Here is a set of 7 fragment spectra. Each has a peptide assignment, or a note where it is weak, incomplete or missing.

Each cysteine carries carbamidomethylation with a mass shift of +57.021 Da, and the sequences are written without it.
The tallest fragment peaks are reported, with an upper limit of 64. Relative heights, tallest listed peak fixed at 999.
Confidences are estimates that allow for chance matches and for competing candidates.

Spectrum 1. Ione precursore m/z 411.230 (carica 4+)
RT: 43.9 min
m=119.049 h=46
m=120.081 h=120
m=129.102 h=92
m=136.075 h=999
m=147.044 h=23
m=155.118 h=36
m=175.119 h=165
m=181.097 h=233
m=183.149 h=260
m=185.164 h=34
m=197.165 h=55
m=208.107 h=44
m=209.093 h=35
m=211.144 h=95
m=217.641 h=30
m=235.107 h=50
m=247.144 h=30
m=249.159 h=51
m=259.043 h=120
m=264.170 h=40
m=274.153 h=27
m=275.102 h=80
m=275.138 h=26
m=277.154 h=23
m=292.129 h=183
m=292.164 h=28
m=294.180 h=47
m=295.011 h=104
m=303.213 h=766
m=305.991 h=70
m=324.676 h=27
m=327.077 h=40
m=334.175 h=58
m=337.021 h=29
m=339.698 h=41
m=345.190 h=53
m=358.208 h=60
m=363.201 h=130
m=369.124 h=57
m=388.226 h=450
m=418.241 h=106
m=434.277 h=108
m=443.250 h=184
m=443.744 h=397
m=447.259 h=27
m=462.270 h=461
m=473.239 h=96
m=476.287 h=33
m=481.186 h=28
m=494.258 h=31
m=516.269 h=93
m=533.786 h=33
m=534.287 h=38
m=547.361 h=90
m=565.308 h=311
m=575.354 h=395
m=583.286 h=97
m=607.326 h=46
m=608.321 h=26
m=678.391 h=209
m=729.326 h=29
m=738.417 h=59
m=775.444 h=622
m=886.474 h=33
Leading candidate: KYAVLYQPLFDKR with an M+1 precursor
Probability: 45%
Runners-up: KYAVLYQ[+0.9840]PLFDKR 45%
Annotation under the best match:
m=119.049 h=46 (unknown)
m=120.081 h=120 (immonium F)
m=129.102 h=92 (unknown)
m=136.075 h=999 (immonium Y)
m=147.044 h=23 (unknown)
m=155.118 h=36 (unknown)
m=175.119 h=165 (y1)
m=181.097 h=233 (unknown)
m=183.149 h=260 (PL-CO internal)
m=185.164 h=34 (unknown)
m=197.165 h=55 (unknown)
m=208.107 h=44 (unknown)
m=209.093 h=35 (unknown)
m=211.144 h=95 (PL internal)
m=217.641 h=30 (unknown)
m=235.107 h=50 (YA internal)
m=247.144 h=30 (unknown)
m=249.159 h=51 (LY-CO internal)
m=259.043 h=120 (unknown)
m=264.170 h=40 (a2)
m=274.153 h=27 (b2-H2O)
m=275.102 h=80 (unknown)
m=275.138 h=26 (b2-NH3)
m=277.154 h=23 (LY internal)
m=292.129 h=183 (YQ internal)
m=292.164 h=28 (b2)
m=294.180 h=47 (unknown)
m=295.011 h=104 (unknown)
m=303.213 h=766 (y2)
m=305.991 h=70 (unknown)
m=324.676 h=27 (unknown)
m=327.077 h=40 (unknown)
m=334.175 h=58 (YAV internal)
m=337.021 h=29 (unknown)
m=339.698 h=41 (y5²⁺)
m=345.190 h=53 (b3-H2O)
m=358.208 h=60 (unknown)
m=363.201 h=130 (b3)
m=369.124 h=57 (unknown)
m=388.226 h=450 (y6²⁺)
m=418.241 h=106 (y3)
m=434.277 h=108 (a4)
m=443.250 h=184 (y7-H2O²⁺)
m=443.744 h=397 (y7-NH3²⁺)
m=447.259 h=27 (YAVL internal)
m=462.270 h=461 (b4)
m=473.239 h=96 (PLFD internal)
m=476.287 h=33 (unknown)
m=481.186 h=28 (unknown)
m=494.258 h=31 (unknown)
m=516.269 h=93 (unknown)
m=533.786 h=33 (y8²⁺)
m=534.287 h=38 (y8²⁺ M+1)
m=547.361 h=90 (a5)
m=565.308 h=311 (y4)
m=575.354 h=395 (b5)
m=583.286 h=97 (unknown)
m=607.326 h=46 (unknown)
m=608.321 h=26 (unknown)
m=678.391 h=209 (y5)
m=729.326 h=29 (unknown)
m=738.417 h=59 (b6)
m=775.444 h=622 (y6)
m=886.474 h=33 (y7-NH3)

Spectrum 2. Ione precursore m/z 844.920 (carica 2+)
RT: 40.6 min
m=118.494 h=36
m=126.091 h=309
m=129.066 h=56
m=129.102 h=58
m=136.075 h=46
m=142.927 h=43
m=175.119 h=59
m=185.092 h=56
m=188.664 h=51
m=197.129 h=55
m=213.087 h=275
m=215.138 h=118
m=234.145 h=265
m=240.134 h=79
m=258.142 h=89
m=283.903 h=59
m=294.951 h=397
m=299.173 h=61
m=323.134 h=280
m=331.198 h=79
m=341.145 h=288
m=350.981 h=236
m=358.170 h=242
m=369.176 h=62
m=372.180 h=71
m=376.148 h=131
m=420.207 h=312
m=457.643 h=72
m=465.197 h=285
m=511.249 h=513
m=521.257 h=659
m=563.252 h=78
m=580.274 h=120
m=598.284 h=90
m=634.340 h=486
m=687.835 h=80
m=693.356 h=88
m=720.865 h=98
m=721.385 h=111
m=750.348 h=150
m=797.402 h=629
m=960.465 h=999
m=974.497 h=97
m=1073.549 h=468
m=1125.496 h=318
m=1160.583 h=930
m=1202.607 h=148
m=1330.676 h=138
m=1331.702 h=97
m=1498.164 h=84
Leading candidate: ETQK[+42.0106]SIYYITGESK
Probability: 99%
Elemental formula: C75H117N17O27
Residues the ladder does not order: E1-Q3, G11-E12, S13-K14
Annotation:
m=118.494 h=36 (unknown)
m=126.091 h=309 (immonium K(ac)-NH3)
m=129.066 h=56 (unknown)
m=129.102 h=58 (y1-H2O)
m=136.075 h=46 (immonium Y)
m=142.927 h=43 (unknown)
m=175.119 h=59 (unknown)
m=185.092 h=56 (unknown)
m=188.664 h=51 (unknown)
m=197.129 h=55 (IT-H2O internal)
m=213.087 h=275 (b2-H2O)
m=215.138 h=118 (IT internal)
m=234.145 h=265 (y2)
m=240.134 h=79 (K[+42.0106]S-H2O internal)
m=258.142 h=89 (K[+42.0106]S internal)
m=283.903 h=59 (unknown)
m=294.951 h=397 (unknown)
m=299.173 h=61 (QK[+42.0106] internal)
m=323.134 h=280 (unknown)
m=331.198 h=79 (unknown)
m=341.145 h=288 (b3-H2O)
m=350.981 h=236 (unknown)
m=358.170 h=242 (unknown)
m=369.176 h=62 (unknown)
m=372.180 h=71 (unknown)
m=376.148 h=131 (unknown)
m=420.207 h=312 (y4)
m=457.643 h=72 (unknown)
m=465.197 h=285 (unknown)
m=511.249 h=513 (b4-H2O)
m=521.257 h=659 (y5)
m=563.252 h=78 (unknown)
m=580.274 h=120 (unknown)
m=598.284 h=90 (b5-H2O)
m=634.340 h=486 (y6)
m=687.835 h=80 (unknown)
m=693.356 h=88 (unknown)
m=720.865 h=98 (y12-H2O²⁺)
m=721.385 h=111 (unknown)
m=750.348 h=150 (unknown)
m=797.402 h=629 (y7)
m=960.465 h=999 (y8)
m=974.497 h=97 (unknown)
m=1073.549 h=468 (y9)
m=1125.496 h=318 (unknown)
m=1160.583 h=930 (y10)
m=1202.607 h=148 (unknown)
m=1330.676 h=138 (y11)
m=1331.702 h=97 (unknown)
m=1498.164 h=84 (unknown)

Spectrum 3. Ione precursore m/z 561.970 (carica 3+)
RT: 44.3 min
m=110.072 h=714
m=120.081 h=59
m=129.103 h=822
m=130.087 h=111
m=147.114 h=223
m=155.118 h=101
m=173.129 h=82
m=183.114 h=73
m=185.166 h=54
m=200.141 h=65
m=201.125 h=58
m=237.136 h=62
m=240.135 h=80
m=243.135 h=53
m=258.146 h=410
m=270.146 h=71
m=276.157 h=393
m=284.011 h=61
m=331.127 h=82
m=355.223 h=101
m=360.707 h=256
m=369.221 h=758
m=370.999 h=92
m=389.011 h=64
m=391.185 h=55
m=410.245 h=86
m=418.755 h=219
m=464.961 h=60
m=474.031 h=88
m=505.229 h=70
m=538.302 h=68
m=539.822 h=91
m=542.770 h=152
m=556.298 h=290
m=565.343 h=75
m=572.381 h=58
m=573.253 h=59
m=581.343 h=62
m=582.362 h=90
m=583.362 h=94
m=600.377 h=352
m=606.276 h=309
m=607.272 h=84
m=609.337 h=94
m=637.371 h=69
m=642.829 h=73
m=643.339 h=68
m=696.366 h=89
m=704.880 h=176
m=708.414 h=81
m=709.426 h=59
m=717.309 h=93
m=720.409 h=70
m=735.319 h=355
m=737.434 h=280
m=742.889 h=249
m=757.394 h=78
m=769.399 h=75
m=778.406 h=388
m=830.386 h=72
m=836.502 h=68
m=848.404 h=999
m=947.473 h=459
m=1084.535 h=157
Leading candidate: KASLSLHVLETNDEK
Probability: 99%
Elemental formula: C72H122N20O26
Residues the ladder does not order: S3-L4, S5-L6
Annotation:
m=110.072 h=714 (immonium H)
m=120.081 h=59 (unknown)
m=129.103 h=822 (y1-H2O)
m=130.087 h=111 (y1-NH3)
m=147.114 h=223 (y1)
m=155.118 h=101 (unknown)
m=173.129 h=82 (SL-CO internal)
m=183.114 h=73 (b2-NH3)
m=185.166 h=54 (unknown)
m=200.141 h=65 (b2)
m=201.125 h=58 (SL internal)
m=237.136 h=62 (HV internal)
m=240.135 h=80 (unknown)
m=243.135 h=53 (LE internal)
m=258.146 h=410 (y2-H2O)
m=270.146 h=71 (b3-NH3)
m=276.157 h=393 (y2)
m=284.011 h=61 (unknown)
m=331.127 h=82 (TND internal)
m=355.223 h=101 (unknown)
m=360.707 h=256 (b7-NH3²⁺)
m=369.221 h=758 (b7²⁺)
m=370.999 h=92 (unknown)
m=389.011 h=64 (unknown)
m=391.185 h=55 (y3)
m=410.245 h=86 (b8-NH3²⁺)
m=418.755 h=219 (b8²⁺)
m=464.961 h=60 (unknown)
m=474.031 h=88 (unknown)
m=505.229 h=70 (y4)
m=538.302 h=68 (unknown)
m=539.822 h=91 (b10²⁺)
m=542.770 h=152 (y9²⁺)
m=556.298 h=290 (parent-NH3³⁺)
m=565.343 h=75 (unknown)
m=572.381 h=58 (a6)
m=573.253 h=59 (unknown)
m=581.343 h=62 (b11-H2O²⁺)
m=582.362 h=90 (b6-H2O)
m=583.362 h=94 (unknown)
m=600.377 h=352 (b6)
m=606.276 h=309 (y5)
m=607.272 h=84 (unknown)
m=609.337 h=94 (unknown)
m=637.371 h=69 (unknown)
m=642.829 h=73 (y11²⁺)
m=643.339 h=68 (unknown)
m=696.366 h=89 (b13-NH3²⁺)
m=704.880 h=176 (b13²⁺)
m=708.414 h=81 (unknown)
m=709.426 h=59 (unknown)
m=717.309 h=93 (y6-H2O)
m=720.409 h=70 (b7-NH3)
m=735.319 h=355 (y6)
m=737.434 h=280 (b7)
m=742.889 h=249 (y13²⁺)
m=757.394 h=78 (unknown)
m=769.399 h=75 (b14²⁺)
m=778.406 h=388 (y14²⁺)
m=830.386 h=72 (y7-H2O)
m=836.502 h=68 (b8)
m=848.404 h=999 (y7)
m=947.473 h=459 (y8)
m=1084.535 h=157 (y9)

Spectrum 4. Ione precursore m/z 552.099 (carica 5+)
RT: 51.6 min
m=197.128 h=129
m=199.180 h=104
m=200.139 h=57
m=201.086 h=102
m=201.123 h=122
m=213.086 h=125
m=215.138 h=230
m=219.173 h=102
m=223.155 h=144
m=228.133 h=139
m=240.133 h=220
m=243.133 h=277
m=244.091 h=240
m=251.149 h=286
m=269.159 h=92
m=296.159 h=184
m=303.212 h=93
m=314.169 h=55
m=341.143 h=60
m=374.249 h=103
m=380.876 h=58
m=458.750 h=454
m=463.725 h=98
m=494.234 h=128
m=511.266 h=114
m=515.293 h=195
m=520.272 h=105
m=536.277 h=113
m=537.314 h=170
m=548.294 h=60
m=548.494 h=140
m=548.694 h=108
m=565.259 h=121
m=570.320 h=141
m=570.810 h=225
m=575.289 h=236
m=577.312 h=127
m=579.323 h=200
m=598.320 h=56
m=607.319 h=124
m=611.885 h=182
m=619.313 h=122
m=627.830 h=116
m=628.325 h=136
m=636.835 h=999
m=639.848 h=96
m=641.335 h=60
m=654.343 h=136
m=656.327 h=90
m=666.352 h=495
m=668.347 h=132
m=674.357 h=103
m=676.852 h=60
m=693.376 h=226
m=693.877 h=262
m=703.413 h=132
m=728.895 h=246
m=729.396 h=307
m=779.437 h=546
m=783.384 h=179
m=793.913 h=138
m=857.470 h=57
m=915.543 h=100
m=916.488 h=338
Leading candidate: EALEKTEKQLEAIDQLHLEYAKR with an M+1 precursor
Probability: 90%
Elemental formula: C121H199N33O40
Residues the ladder does not order: E1-A2, E4-E11, K22-R23
Annotation:
m=197.128 h=129 (unknown)
m=199.180 h=104 (unknown)
m=200.139 h=57 (AK internal)
m=201.086 h=102 (b2)
m=201.123 h=122 (unknown)
m=213.086 h=125 (unknown)
m=215.138 h=230 (LE-CO internal)
m=219.173 h=102 (unknown)
m=223.155 h=144 (LH-CO internal)
m=228.133 h=139 (unknown)
m=240.133 h=220 (unknown)
m=243.133 h=277 (LE internal)
m=244.091 h=240 (DQ internal)
m=251.149 h=286 (LH internal)
m=269.159 h=92 (y4²⁺)
m=296.159 h=184 (b3-H2O)
m=303.212 h=93 (y2)
m=314.169 h=55 (b3)
m=341.143 h=60 (unknown)
m=374.249 h=103 (y3)
m=380.876 h=58 (unknown)
m=458.750 h=454 (y7²⁺)
m=463.725 h=98 (unknown)
m=494.234 h=128 (DQLH internal)
m=511.266 h=114 (unknown)
m=515.293 h=195 (y8²⁺)
m=520.272 h=105 (b9-H2O²⁺)
m=536.277 h=113 (unknown)
m=537.314 h=170 (y4)
m=548.294 h=60 (parent-H2O⁵⁺)
m=548.494 h=140 (parent-NH3⁵⁺)
m=548.694 h=108 (parent-NH3⁵⁺ M+1)
m=565.259 h=121 (unknown)
m=570.320 h=141 (y9-H2O²⁺)
m=570.810 h=225 (y9-NH3²⁺)
m=575.289 h=236 (unknown)
m=577.312 h=127 (unknown)
m=579.323 h=200 (y9²⁺)
m=598.320 h=56 (unknown)
m=607.319 h=124 (unknown)
m=611.885 h=182 (unknown)
m=619.313 h=122 (unknown)
m=627.830 h=116 (y10-H2O²⁺)
m=628.325 h=136 (y10-NH3²⁺)
m=636.835 h=999 (y10²⁺)
m=639.848 h=96 (unknown)
m=641.335 h=60 (b11-H2O²⁺)
m=654.343 h=136 (b6-H2O)
m=656.327 h=90 (unknown)
m=666.352 h=495 (y5)
m=668.347 h=132 (unknown)
m=674.357 h=103 (unknown)
m=676.852 h=60 (b12-H2O²⁺)
m=693.376 h=226 (y11²⁺)
m=693.877 h=262 (y11²⁺ M+1)
m=703.413 h=132 (unknown)
m=728.895 h=246 (y12²⁺)
m=729.396 h=307 (y12²⁺ M+1)
m=779.437 h=546 (y6)
m=783.384 h=179 (b7-H2O)
m=793.913 h=138 (unknown)
m=857.470 h=57 (unknown)
m=915.543 h=100 (unknown)
m=916.488 h=338 (y7)

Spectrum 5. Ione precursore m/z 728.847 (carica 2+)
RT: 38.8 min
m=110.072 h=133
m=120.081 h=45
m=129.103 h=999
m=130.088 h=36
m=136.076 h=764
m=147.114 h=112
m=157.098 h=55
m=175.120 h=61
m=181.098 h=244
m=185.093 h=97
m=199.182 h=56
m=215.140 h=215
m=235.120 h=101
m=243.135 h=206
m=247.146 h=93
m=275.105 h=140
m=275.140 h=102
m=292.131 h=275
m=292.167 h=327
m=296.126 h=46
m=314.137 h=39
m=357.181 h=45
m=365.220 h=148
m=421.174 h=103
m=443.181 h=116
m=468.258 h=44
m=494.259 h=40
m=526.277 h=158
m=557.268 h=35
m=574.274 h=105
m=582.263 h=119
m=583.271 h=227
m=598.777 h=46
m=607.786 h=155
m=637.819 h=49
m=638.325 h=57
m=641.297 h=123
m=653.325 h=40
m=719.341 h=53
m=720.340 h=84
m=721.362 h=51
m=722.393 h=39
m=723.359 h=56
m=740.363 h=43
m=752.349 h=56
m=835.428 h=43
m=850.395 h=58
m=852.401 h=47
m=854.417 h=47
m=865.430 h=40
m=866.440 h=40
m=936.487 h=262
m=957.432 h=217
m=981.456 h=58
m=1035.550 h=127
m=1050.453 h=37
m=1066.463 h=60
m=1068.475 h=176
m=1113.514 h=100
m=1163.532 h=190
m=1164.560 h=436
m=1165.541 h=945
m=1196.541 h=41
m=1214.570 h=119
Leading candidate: YQEVTNNLEFAK with an M+1 precursor
Probability: 90%
Elemental formula: C65H98N16O22
Residues the ladder does not order: Y1-Q2, N6-L8, F10-A11
Annotation:
m=110.072 h=133 (unknown)
m=120.081 h=45 (immonium F)
m=129.103 h=999 (y1-H2O)
m=130.088 h=36 (y1-NH3)
m=136.076 h=764 (immonium Y)
m=147.114 h=112 (y1)
m=157.098 h=55 (unknown)
m=175.120 h=61 (unknown)
m=181.098 h=244 (unknown)
m=185.093 h=97 (unknown)
m=199.182 h=56 (unknown)
m=215.140 h=215 (unknown)
m=235.120 h=101 (unknown)
m=243.135 h=206 (unknown)
m=247.146 h=93 (unknown)
m=275.105 h=140 (b2-NH3)
m=275.140 h=102 (unknown)
m=292.131 h=275 (b2)
m=292.167 h=327 (unknown)
m=296.126 h=46 (unknown)
m=314.137 h=39 (unknown)
m=357.181 h=45 (QEV internal)
m=365.220 h=148 (y3)
m=421.174 h=103 (b3)
m=443.181 h=116 (unknown)
m=468.258 h=44 (unknown)
m=494.259 h=40 (y4)
m=526.277 h=158 (unknown)
m=557.268 h=35 (unknown)
m=574.274 h=105 (unknown)
m=582.263 h=119 (unknown)
m=583.271 h=227 (unknown)
m=598.777 h=46 (unknown)
m=607.786 h=155 (unknown)
m=637.819 h=49 (y11-H2O²⁺)
m=638.325 h=57 (y11-H2O²⁺ M+1)
m=641.297 h=123 (unknown)
m=653.325 h=40 (unknown)
m=719.341 h=53 (unknown)
m=720.340 h=84 (unknown)
m=721.362 h=51 (unknown)
m=722.393 h=39 (unknown)
m=723.359 h=56 (unknown)
m=740.363 h=43 (unknown)
m=752.349 h=56 (unknown)
m=835.428 h=43 (y7)
m=850.395 h=58 (unknown)
m=852.401 h=47 (unknown)
m=854.417 h=47 (unknown)
m=865.430 h=40 (unknown)
m=866.440 h=40 (unknown)
m=936.487 h=262 (y8)
m=957.432 h=217 (unknown)
m=981.456 h=58 (unknown)
m=1035.550 h=127 (y9)
m=1050.453 h=37 (unknown)
m=1066.463 h=60 (unknown)
m=1068.475 h=176 (unknown)
m=1113.514 h=100 (unknown)
m=1163.532 h=190 (unknown)
m=1164.560 h=436 (unknown)
m=1165.541 h=945 (unknown)
m=1196.541 h=41 (unknown)
m=1214.570 h=119 (unknown)

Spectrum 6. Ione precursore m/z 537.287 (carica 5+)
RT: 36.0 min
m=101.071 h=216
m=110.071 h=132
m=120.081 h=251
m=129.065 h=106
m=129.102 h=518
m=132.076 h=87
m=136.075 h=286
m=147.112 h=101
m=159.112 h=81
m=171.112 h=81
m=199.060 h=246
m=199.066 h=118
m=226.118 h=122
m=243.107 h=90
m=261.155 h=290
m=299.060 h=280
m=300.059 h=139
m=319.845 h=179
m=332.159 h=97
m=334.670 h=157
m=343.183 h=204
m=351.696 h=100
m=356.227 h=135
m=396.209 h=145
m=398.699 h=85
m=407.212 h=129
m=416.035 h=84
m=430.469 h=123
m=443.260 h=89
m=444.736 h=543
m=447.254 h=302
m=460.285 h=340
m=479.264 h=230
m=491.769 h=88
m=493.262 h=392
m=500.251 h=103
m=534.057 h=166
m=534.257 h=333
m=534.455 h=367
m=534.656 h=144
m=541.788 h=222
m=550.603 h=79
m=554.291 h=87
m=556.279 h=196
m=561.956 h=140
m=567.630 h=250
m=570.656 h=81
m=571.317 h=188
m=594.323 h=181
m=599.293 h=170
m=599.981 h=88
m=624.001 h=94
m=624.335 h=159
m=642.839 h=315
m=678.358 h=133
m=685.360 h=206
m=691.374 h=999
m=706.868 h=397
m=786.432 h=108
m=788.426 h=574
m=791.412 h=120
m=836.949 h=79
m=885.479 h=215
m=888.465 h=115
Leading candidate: KINSQNQPTGIHREPPPPPFSVNK
Probability: 99%
Elemental formula: C119H188N36O35
Residues the ladder does not order: K1-N3, P8-P15, S21-V22
Annotation:
m=101.071 h=216 (immonium Q)
m=110.071 h=132 (immonium H)
m=120.081 h=251 (immonium F)
m=129.065 h=106 (unknown)
m=129.102 h=518 (y1-H2O)
m=132.076 h=87 (unknown)
m=136.075 h=286 (unknown)
m=147.112 h=101 (y1)
m=159.112 h=81 (unknown)
m=171.112 h=81 (unknown)
m=199.060 h=246 (unknown)
m=199.066 h=118 (unknown)
m=226.118 h=122 (unknown)
m=243.107 h=90 (unknown)
m=261.155 h=290 (y2)
m=299.060 h=280 (unknown)
m=300.059 h=139 (unknown)
m=319.845 h=179 (unknown)
m=332.159 h=97 (PFS internal)
m=334.670 h=157 (b6-NH3²⁺)
m=343.183 h=204 (b6²⁺)
m=351.696 h=100 (unknown)
m=356.227 h=135 (b3)
m=396.209 h=145 (unknown)
m=398.699 h=85 (b7-NH3²⁺)
m=407.212 h=129 (b7²⁺)
m=416.035 h=84 (unknown)
m=430.469 h=123 (unknown)
m=443.260 h=89 (b4)
m=444.736 h=543 (unknown)
m=447.254 h=302 (y4)
m=460.285 h=340 (unknown)
m=479.264 h=230 (unknown)
m=491.769 h=88 (y9²⁺)
m=493.262 h=392 (unknown)
m=500.251 h=103 (unknown)
m=534.057 h=166 (unknown)
m=534.257 h=333 (unknown)
m=534.455 h=367 (unknown)
m=534.656 h=144 (unknown)
m=541.788 h=222 (unknown)
m=550.603 h=79 (unknown)
m=554.291 h=87 (b5-NH3)
m=556.279 h=196 (unknown)
m=561.956 h=140 (unknown)
m=567.630 h=250 (b15³⁺)
m=570.656 h=81 (unknown)
m=571.317 h=188 (b5)
m=594.323 h=181 (y5)
m=599.293 h=170 (unknown)
m=599.981 h=88 (b16³⁺)
m=624.001 h=94 (y17³⁺)
m=624.335 h=159 (y17³⁺ M+1)
m=642.839 h=315 (unknown)
m=678.358 h=133 (unknown)
m=685.360 h=206 (b6)
m=691.374 h=999 (y6)
m=706.868 h=397 (unknown)
m=786.432 h=108 (unknown)
m=788.426 h=574 (y7)
m=791.412 h=120 (unknown)
m=836.949 h=79 (unknown)
m=885.479 h=215 (y8)
m=888.465 h=115 (unknown)

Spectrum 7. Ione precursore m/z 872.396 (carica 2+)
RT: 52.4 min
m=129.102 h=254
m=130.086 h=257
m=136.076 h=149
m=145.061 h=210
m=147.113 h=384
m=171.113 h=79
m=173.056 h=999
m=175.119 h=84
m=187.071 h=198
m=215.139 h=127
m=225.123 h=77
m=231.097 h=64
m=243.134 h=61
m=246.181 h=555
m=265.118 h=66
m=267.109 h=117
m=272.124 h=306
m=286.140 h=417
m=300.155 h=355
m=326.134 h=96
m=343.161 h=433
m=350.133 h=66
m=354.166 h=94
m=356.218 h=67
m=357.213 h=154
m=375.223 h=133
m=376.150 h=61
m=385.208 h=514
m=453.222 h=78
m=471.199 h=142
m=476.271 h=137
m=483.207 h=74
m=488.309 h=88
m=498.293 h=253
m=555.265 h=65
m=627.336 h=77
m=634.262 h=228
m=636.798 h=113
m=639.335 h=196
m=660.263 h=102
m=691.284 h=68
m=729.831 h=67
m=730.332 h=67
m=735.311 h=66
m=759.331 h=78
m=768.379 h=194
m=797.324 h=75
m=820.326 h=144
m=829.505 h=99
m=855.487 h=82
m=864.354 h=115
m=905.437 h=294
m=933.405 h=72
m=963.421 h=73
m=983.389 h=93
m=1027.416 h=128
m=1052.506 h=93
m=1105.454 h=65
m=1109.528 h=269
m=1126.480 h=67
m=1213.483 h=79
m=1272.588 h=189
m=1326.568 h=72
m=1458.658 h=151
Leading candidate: [+43.0058]-ELGEYGFHEYTEVK
Probability: 99%
Elemental formula: C79H110N18O27
Residues the ladder does not order: none
Annotation:
m=129.102 h=254 (y1-H2O)
m=130.086 h=257 (y1-NH3)
m=136.076 h=149 (immonium Y)
m=145.061 h=210 (a1)
m=147.113 h=384 (y1)
m=171.113 h=79 (LG internal)
m=173.056 h=999 (b1)
m=175.119 h=84 (unknown)
m=187.071 h=198 (GE internal)
m=215.139 h=127 (unknown)
m=225.123 h=77 (unknown)
m=231.097 h=64 (TE internal)
m=243.134 h=61 (unknown)
m=246.181 h=555 (y2)
m=265.118 h=66 (YT internal)
m=267.109 h=117 (HE internal)
m=272.124 h=306 (unknown)
m=286.140 h=417 (b2)
m=300.155 h=355 (LGE internal)
m=326.134 h=96 (unknown)
m=343.161 h=433 (b3)
m=350.133 h=66 (GEY internal)
m=354.166 h=94 (unknown)
m=356.218 h=67 (unknown)
m=357.213 h=154 (y3-H2O)
m=375.223 h=133 (y3)
m=376.150 h=61 (unknown)
m=385.208 h=514 (unknown)
m=453.222 h=78 (y7²⁺)
m=471.199 h=142 (GFHE internal)
m=476.271 h=137 (y4)
m=483.207 h=74 (unknown)
m=488.309 h=88 (unknown)
m=498.293 h=253 (unknown)
m=555.265 h=65 (y9²⁺)
m=627.336 h=77 (unknown)
m=634.262 h=228 (unknown)
m=636.798 h=113 (y10²⁺)
m=639.335 h=196 (y5)
m=660.263 h=102 (unknown)
m=691.284 h=68 (unknown)
m=729.831 h=67 (y12²⁺)
m=730.332 h=67 (y12²⁺ M+1)
m=735.311 h=66 (unknown)
m=759.331 h=78 (unknown)
m=768.379 h=194 (y6)
m=797.324 h=75 (unknown)
m=820.326 h=144 (unknown)
m=829.505 h=99 (unknown)
m=855.487 h=82 (unknown)
m=864.354 h=115 (unknown)
m=905.437 h=294 (y7)
m=933.405 h=72 (unknown)
m=963.421 h=73 (unknown)
m=983.389 h=93 (unknown)
m=1027.416 h=128 (unknown)
m=1052.506 h=93 (y8)
m=1105.454 h=65 (b9)
m=1109.528 h=269 (y9)
m=1126.480 h=67 (unknown)
m=1213.483 h=79 (unknown)
m=1272.588 h=189 (y10)
m=1326.568 h=72 (unknown)
m=1458.658 h=151 (y12)

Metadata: organism=Homo sapiens. Digestion protease: trypsin. Fragment ions were generated by HCD.